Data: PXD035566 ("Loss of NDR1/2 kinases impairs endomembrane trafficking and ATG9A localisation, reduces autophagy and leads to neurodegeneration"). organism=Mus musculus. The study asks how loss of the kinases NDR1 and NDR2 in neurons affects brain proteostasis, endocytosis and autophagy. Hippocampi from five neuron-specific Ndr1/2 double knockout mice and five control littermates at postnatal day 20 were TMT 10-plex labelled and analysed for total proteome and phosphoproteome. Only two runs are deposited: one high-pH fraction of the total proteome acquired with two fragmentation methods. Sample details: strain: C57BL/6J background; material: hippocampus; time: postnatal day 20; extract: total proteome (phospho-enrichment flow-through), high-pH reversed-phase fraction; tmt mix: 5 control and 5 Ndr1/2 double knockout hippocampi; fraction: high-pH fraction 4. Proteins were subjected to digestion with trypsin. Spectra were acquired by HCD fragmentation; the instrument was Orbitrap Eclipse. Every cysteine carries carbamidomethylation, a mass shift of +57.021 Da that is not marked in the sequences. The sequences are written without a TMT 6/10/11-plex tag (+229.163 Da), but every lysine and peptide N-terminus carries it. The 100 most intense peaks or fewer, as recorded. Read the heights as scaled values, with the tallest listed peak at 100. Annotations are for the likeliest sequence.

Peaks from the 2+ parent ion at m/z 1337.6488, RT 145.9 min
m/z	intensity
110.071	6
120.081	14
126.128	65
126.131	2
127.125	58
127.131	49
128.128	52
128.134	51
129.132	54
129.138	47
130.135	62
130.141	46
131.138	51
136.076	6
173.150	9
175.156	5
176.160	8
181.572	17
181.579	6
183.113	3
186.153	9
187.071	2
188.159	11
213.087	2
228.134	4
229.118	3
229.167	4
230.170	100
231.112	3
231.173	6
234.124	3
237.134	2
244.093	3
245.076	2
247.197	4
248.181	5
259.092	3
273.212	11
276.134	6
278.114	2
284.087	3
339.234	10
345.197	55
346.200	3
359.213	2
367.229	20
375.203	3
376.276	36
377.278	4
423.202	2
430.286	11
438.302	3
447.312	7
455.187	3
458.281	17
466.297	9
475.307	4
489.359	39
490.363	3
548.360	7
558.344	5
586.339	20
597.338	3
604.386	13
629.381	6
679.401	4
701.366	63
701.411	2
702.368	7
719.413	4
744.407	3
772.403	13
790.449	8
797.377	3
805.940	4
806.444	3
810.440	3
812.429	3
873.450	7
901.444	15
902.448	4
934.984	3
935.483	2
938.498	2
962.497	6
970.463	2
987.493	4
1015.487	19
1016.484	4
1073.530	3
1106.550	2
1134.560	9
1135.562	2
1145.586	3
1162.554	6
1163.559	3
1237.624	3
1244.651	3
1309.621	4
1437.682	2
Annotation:
376.28	y1
489.36	y2
604.39	y3
719.41	y4
790.45	y5
962.50	y7
1237.62	y9
345.20	b1
458.28	b2
586.34	b3
701.37	b4
772.40	b5
901.44	b6
1015.49	b7
1162.55	b8
1309.62	b9
1437.68	b10
1073.53	y8-NH3
430.29	a2
558.34	a3
744.41	a5
873.45	a6
987.49	a7
1134.56	a8
187.07	internal-DA
229.12	internal-DL
244.09	internal-QD
276.13	internal-FQ
423.20	internal-FFQ
120.08	immonium F
230.17	tag ion
126.13	tag reporter
126.13	tag reporter
127.13	tag reporter
127.13	tag reporter
128.13	tag reporter
128.13	tag reporter
129.13	tag reporter
129.14	tag reporter
130.14	tag reporter
130.14	tag reporter
131.14	tag reporter
231.17	tag ion isotope
346.20	b1 isotope
377.28	y1 isotope
490.36	y2 isotope
702.37	b4 isotope
902.45	b6 isotope
1016.48	b7 isotope
1135.56	a8 isotope
1163.56	b8 isotope
Peptide: DLQDAENFFQFQGDADDLK
Conf.: 0.99
Modified residues: only the fixed ones; Elemental formula: C113[13C]8H178N26[15N]2O40; Theoretical neutral mass: 2673.2964 Da; Bond coverage: 16 of 18; Protein: Spectrin beta chain, erythrocytic (Sptb, P15508); Organism: Mus musculus; Residues the ladder does not order: F11-Q12, G13-D14